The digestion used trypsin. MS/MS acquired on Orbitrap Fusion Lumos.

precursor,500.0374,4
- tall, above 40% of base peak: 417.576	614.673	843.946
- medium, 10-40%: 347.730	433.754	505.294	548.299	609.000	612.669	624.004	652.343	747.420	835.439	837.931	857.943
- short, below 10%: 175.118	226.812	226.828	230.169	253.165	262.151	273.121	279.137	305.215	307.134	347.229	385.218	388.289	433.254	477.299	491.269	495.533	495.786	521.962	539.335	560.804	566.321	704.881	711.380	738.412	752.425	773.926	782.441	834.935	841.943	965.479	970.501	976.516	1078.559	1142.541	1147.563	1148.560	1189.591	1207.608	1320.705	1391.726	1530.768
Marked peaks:
- y1 +R, 175.12
- y2 +S, 262.15
- y3^2 +K[+304.2071], 347.73
- y5^2 +GD, 433.75
- y6^2 +D, 491.27
- y8^3 +LR, 417.58
- y11^2 +ALE, 782.44
- y11^3, 521.96
- b2 +[+304.2071]-EA, 505.29
- b4 +LE, 747.42
- b7^2 +LRD, 566.32
- b9^2 +GD, 652.34
- y7-NH3^2, 560.80
- y10-NH3^2, 738.41
- y11-NH3^2, 773.93
- a2, 477.30
- precursor-H2O^4, 495.53
- internal-LRD, 385.22
- tag ion, 305.22
- precursor-H2O^4 iso1, 495.79
Candidates, best first:
1. [+304.2071]-EALELRDGDK[+304.2071]SR, 99%
PTMs: a TMTpro tag on the N-terminus and a TMTpro tag on K10
Theoretical neutral mass: 1996.1198 Da
Explained intensity: 37%
Bond coverage: 8 of 11
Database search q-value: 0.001
Order taken from the database: L3-E4, L5-R6, G8-D9